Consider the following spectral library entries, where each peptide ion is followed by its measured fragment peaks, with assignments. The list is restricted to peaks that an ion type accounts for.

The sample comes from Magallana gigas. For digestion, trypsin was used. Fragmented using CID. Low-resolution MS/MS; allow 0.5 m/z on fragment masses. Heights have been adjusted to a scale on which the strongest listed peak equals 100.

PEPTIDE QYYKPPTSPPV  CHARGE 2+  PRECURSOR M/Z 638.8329
215.2 1 y2
312.3 7 y3
566.2 4 b4-NH3
629.9 100 prec-H2O++
694.4 17 y7
822.5 2 y8
948.4 11 b8-NH3
985.5 5 y9
Conf.: 99%

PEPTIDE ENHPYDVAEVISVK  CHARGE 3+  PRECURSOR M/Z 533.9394
246.3 5 y2
333.3 44 y3
337.7 7 y6++
373.3 29 y7++
419.4 25 b7-H2O++
422.9 5 y8++
428.3 28 b7++ or y4-H2O
446.4 65 y4
447.4 8 y4 13C
454.7 36 b8-H2O++
463.8 40 b8++
519.5 41 b9-H2O++
545.4 61 y5
546.5 10 y5 13C
568.9 31 b10-H2O++
578.0 48 b10++
610.3 5 y11++
625.4 23 b11-H2O++
634.4 34 b11++
668.9 11 b12-H2O++
674.5 100 y6
675.5 16 y6 13C
678.2 13 b12++
718.5 11 b13-H2O++
738.3 23 b6-H2O
745.5 49 y7
746.5 8 y7 13C
756.4 10 b6
855.4 26 b7
856.4 7 b7 13C
926.5 10 b8
1037.4 21 b9-H2O
1055.4 5 b9
1136.4 6 b10-H2O
Conf.: 99%

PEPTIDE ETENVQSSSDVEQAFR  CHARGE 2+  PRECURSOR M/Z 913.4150
322.3 12 y2
393.4 12 y3
456.2 8 b4-H2O
521.4 34 y4
555.3 56 b5-H2O
573.3 16 b5
650.4 63 y5
651.4 4 y5 13C
683.2 8 b6-H2O
684.3 16 b6-NH3
701.3 11 b6
749.4 16 y6
770.3 15 b7-H2O
788.3 6 b7
798.5 9 y14++
858.4 7 b8-NH3
864.5 28 y7
875.3 6 b8
951.6 42 y8
952.6 7 y8 13C
962.4 4 b9
1038.6 46 y9
1077.3 5 b10
1107.6 5 y10-H2O
1125.5 100 y10
1126.6 8 y10 13C
1158.3 17 b11-H2O
1159.4 9 b11-H2O 13C
1176.5 19 b11
1236.6 22 y11-NH3
1253.6 90 y11
1254.6 6 y11 13C
1287.4 7 b12-H2O
1305.4 13 b12
1352.5 13 y12
1433.4 11 b13
1466.7 9 y13
1486.6 11 b14-H2O
1504.6 15 b14
1505.7 4 b14 13C
1651.5 26 b15
1652.4 6 b15 13C
Conf.: 99%

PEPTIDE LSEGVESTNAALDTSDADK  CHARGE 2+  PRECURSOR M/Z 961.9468
333.2 6 y3
448.3 7 y4
486.3 8 b5
535.4 17 y5
597.3 10 b6-H2O
615.4 9 b6
636.3 45 y6
637.4 9 y6 13C
751.3 86 y7
752.4 21 y7 13C
785.3 6 b8-H2O
803.3 6 b8
862.2 29 y17++
864.4 59 y8
865.4 15 y8 13C
899.5 9 b9-H2O
905.9 7 y18++
917.4 20 b9
935.4 100 y9
936.5 32 y9 13C
952.8 7 prec-H2O++
970.5 7 b10-H2O
988.5 17 b10
1006.5 38 y10
1007.5 12 y10 13C
1041.4 12 b11-H2O
1059.4 15 b11
1060.5 7 b11 13C
1120.6 30 y11
1121.5 16 y11 13C
1172.5 25 b12
1173.4 14 b12 13C
1221.5 30 y12
1222.6 11 y12 13C
1269.6 6 b13-H2O
1287.5 27 b13
1288.5 10 b13 13C
1291.6 5 y13-NH3
1308.5 64 y13
1309.6 36 y13 13C
1388.6 7 b14
1419.6 13 y14-H2O
1437.6 60 y14
1438.6 36 y14 13C
1590.7 12 b16
1591.7 6 b16 13C
1593.6 9 y16
1594.7 7 y16 13C
1776.6 12 b18
1777.6 6 b18 13C
Conf.: 99%

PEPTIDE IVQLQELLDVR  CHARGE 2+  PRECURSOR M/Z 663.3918
274.3 47 y2
389.4 80 y3
502.3 45 y4
557.3 41 y9++
582.3 23 b5
615.3 26 y5
654.1 100 prec-H2O++
711.3 23 b6
744.6 48 y6
745.7 19 y6 13C
872.5 47 y7
937.4 74 b8
985.5 26 y8
1052.5 33 b9
1113.6 18 y9
1151.5 35 b10
Conf.: 99%